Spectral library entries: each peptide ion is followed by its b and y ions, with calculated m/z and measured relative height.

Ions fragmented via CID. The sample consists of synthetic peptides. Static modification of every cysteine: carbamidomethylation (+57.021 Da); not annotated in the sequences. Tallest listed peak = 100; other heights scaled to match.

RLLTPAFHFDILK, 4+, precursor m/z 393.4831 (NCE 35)
1) 147.113 1% y1
2) 187.144 1% y3^2
3) 192.142 1% b3^2
4) 242.666 15% b4^2
5) 244.658 1% y4^2
6) 258.150 1% y6^3
7) 260.197 1% y2
8) 270.192 4% b2
9) 291.192 1% b5^2
10) 307.173 2% y7^3
11) 312.852 1% b8^3
12) 318.192 2% y5^2
13) 326.711 1% b6^2
14) 330.852 1% y8^3
15) 361.875 1% b9^3
16) 363.203 75% y9^3
17) 373.281 1% y3
18) 383.277 31% b3
19) 386.721 1% y6^2
20) 396.885 1% y10^3
21) 400.217 1% b10^3
22) 400.245 1% b7^2
23) 434.580 1% y11^3
24) 460.255 5% y7^2
25) 472.275 1% y12^3
26) 475.606 1% b12^3
27) 484.324 19% b4
28) 488.308 1% y4
29) 495.774 9% y8^2
30) 542.309 1% b9^2
31) 544.300 100% y9^2
32) 594.824 2% y10^2
33) 599.822 1% b10^2
34) 635.376 2% y5
35) 651.366 1% y11^2
36) 656.364 1% b11^2
37) 712.906 1% b12^2
38) 772.435 1% y6
39) 919.504 1% y7
40) 990.541 1% y8

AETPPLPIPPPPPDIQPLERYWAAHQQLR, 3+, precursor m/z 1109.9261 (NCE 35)
1) 341.193 1% y5^2
2) 376.712 1% y6^2
3) 399.187 1% b4
4) 412.230 1% y7^2
5) 416.262 1% y3
6) 496.240 1% b5
7) 505.270 1% y8^2
8) 544.320 1% y4
9) 609.324 5% b6
10) 681.379 1% y5
11) 706.377 1% b7
12) 729.373 1% y11^2
13) 752.416 1% y6
14) 785.916 1% y12^2
15) 819.461 14% b8
16) 823.453 1% y7
17) 834.442 1% y13^2
18) 898.471 1% y14^2
19) 916.514 1% b9
20) 955.013 7% y15^2
21) 1009.533 1% y8
22) 1012.527 1% y16^2
23) 1013.567 1% b10
24) 1061.053 1% y17^2
25) 1078.591 1% b20^2
26) 1158.106 6% y19^2
27) 1160.123 1% b21^2
28) 1172.596 1% y9
29) 1206.632 4% y20^2
30) 1207.672 2% b12
31) 1255.159 100% y21^2
32) 1288.681 1% b23^2
33) 1304.725 1% b13
34) 1311.701 1% y22^2
35) 1324.200 1% b24^2
36) 1328.697 1% y10
37) 1360.227 56% y23^2
38) 1392.729 1% b25^2
39) 1416.769 1% y24^2
40) 1419.752 1% b14
41) 1456.758 1% b26^2
42) 1457.740 1% y11
43) 1465.295 6% y25^2
44) 1513.822 1% y26^2
45) 1520.788 1% b27^2
46) 1532.836 1% b15
47) 1570.824 1% y12
48) 1577.330 1% b28^2
49) 1628.867 1% y28^2
50) 1660.895 1% b16
51) 1667.876 1% y13
52) 1757.947 1% b17
53) 1795.935 1% y14
54) 1909.019 1% y15

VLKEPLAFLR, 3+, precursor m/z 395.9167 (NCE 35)
1) 144.605 1% y2^2
2) 171.131 1% b3^2
3) 175.119 2% y1
4) 213.160 14% b2
5) 218.139 11% y3^2
6) 235.652 1% b4^2
7) 253.658 19% y4^2
8) 284.179 5% b5^2
9) 288.203 18% y2
10) 310.200 1% y5^2
11) 340.721 32% b6^2
12) 341.255 15% b3
13) 358.726 3% y6^2
14) 423.248 1% y7^2
15) 435.271 47% y3
16) 449.773 4% b8^2
17) 470.297 3% b4
18) 487.295 100% y8^2
19) 506.309 77% y4
20) 506.315 77% b9^2
21) 543.837 38% y9^2
22) 567.350 10% b5
23) 619.393 1% y5
24) 680.434 11% b6
25) 716.445 2% y6
26) 751.471 5% b7
27) 845.488 1% y7
28) 898.540 1% b8

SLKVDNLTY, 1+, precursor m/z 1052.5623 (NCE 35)
1) 329.218 6% b3
2) 396.213 2% y3
3) 428.287 23% b4
4) 510.256 1% y4
5) 543.314 43% b5
6) 625.283 2% y5
7) 657.357 12% b6
8) 724.351 5% y6
9) 770.441 89% b7
10) 852.446 36% y7
11) 871.488 100% b8
12) 965.530 2% y8

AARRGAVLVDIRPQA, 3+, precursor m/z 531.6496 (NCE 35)
1) 218.114 1% y2
2) 228.146 2% b4^2
3) 236.137 1% y4^2
4) 256.656 1% b5^2
5) 292.175 1% b6^2
6) 292.679 1% y5^2
7) 299.183 1% b3
8) 315.166 5% y3
9) 341.709 4% b7^2
10) 350.193 1% y6^2
11) 398.251 4% b8^2
12) 447.785 4% b9^2
13) 455.284 1% b4
14) 456.269 4% y8^2
15) 471.267 3% y4
16) 505.299 100% b10^2
17) 505.803 51% y9^2
18) 512.305 3% b5
19) 541.322 1% y10^2
20) 561.841 3% b11^2
21) 569.833 1% y11^2
22) 583.342 1% b6
23) 584.352 64% y5
24) 639.891 5% b12^2
25) 647.883 1% y12^2
26) 682.411 2% b7
27) 688.418 1% b13^2
28) 699.378 11% y6
29) 752.447 1% b14^2
30) 761.452 1% y14^2
31) 795.495 1% b8
32) 798.447 5% y7
33) 894.563 1% b9
34) 911.531 2% y8
35) 1009.590 1% b10
36) 1010.599 1% y9
37) 1081.636 1% y10
38) 1122.674 1% b11
39) 1138.658 1% y11

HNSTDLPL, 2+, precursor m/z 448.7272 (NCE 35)
1) 132.102 1% y1
2) 229.155 71% y2
3) 252.109 1% b2
4) 278.112 1% b5^2
5) 334.654 1% b6^2
6) 339.141 1% b3
7) 342.239 3% y3
8) 383.180 26% b7^2
9) 440.189 12% b4
10) 457.266 1% y4
11) 555.216 3% b5
12) 558.313 1% y5
13) 645.345 1% y6
14) 668.300 100% b6
15) 759.388 1% y7
16) 765.353 1% b7

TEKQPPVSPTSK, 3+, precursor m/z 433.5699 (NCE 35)
1) 147.113 1% y1
2) 168.100 2% y3^2
3) 180.100 1% b3^2
4) 216.626 9% y4^2
5) 231.098 18% b2
6) 234.145 3% y2
7) 244.129 1% b4^2
8) 260.142 19% y5^2
9) 292.656 15% b5^2
10) 309.676 1% y6^2
11) 335.193 6% y3
12) 341.182 35% b6^2
13) 358.203 11% y7^2
14) 359.193 7% b3
15) 390.716 62% b7^2
16) 406.729 71% y8^2
17) 432.245 1% y4
18) 487.251 37% b4
19) 519.277 100% y5
20) 533.282 2% b10^2
21) 534.806 63% y10^2
22) 576.798 3% b11^2
23) 584.304 15% b5
24) 599.327 15% y11^2
25) 618.346 28% y6
26) 681.357 1% b6
27) 715.398 27% y7
28) 780.425 9% b7
29) 812.451 4% y8
30) 867.457 3% b8
31) 940.510 1% y9
32) 1065.557 1% b10

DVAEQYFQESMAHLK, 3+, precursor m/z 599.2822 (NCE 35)
1) 199.132 1% y3^2
2) 215.103 4% b2
3) 260.197 1% y2
4) 286.140 1% b3
5) 300.170 1% y5^2
6) 343.686 1% y6^2
7) 397.256 1% y3
8) 408.208 1% y7^2
9) 415.182 1% b4
10) 468.293 1% y4
11) 472.237 1% y8^2
12) 543.241 1% b5
13) 545.771 1% y9^2
14) 599.333 1% y5
15) 627.303 2% y10^2
16) 686.365 1% y6
17) 691.332 7% y11^2
18) 706.304 1% b6
19) 755.853 13% y12^2
20) 768.825 1% b13^2
21) 791.372 100% y13^2
22) 815.408 1% y7
23) 825.367 1% b14^2
24) 853.373 1% b7
25) 943.467 1% y8
26) 981.431 1% b8
27) 1090.535 1% y9
28) 1110.474 1% b9
29) 1197.506 1% b10
30) 1253.598 1% y10
31) 1381.657 1% y11